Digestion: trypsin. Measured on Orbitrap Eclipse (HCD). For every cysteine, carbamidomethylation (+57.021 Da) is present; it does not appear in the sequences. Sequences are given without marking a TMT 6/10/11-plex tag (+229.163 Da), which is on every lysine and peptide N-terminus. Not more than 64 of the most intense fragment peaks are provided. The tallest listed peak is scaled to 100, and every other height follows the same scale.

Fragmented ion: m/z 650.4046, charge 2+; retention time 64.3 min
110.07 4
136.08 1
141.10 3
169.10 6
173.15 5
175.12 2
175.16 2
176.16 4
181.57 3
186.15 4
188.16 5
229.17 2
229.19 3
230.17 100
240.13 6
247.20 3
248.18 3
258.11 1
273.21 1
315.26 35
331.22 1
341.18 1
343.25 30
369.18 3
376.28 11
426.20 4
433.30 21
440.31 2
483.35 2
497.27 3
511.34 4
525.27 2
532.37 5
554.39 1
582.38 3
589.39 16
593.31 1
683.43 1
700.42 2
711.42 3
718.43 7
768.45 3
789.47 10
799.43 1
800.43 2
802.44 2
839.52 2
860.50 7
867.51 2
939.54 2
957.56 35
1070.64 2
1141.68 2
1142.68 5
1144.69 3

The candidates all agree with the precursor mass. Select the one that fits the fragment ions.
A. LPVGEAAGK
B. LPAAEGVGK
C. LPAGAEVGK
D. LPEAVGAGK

B, that is, LPAAEGVGK. Matched b and y ions: 7 for A, 15 for B, 11 for C and 7 for D.

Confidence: 99%
Peak identities: 141.10 is int(PA-CO) | 169.10 is int(PA) | 230.17 is whole tag | 240.13 is int(PAA) | 258.11 is int(AEG) | 315.26 is a1 | 343.25 is b1 | 369.18 is int(PAAE) | 376.28 is y1 | 426.20 is int(PAAEG) | 433.30 is y2 | 440.31 is b2 | 483.35 is a3 | 511.34 is b3 | 525.27 is int(PAAEGV) | 532.37 is y3 | 554.39 is a4 | 582.38 is b4 | 589.39 is y4 | 683.43 is a5 | 700.42 is y5-H2O | 711.42 is b5 | 718.43 is y5 | 768.45 is b6 | 789.47 is y6 | 839.52 is a7 | 860.50 is y7 | 867.51 is b7 | 939.54 is y8-H2O | 957.56 is y8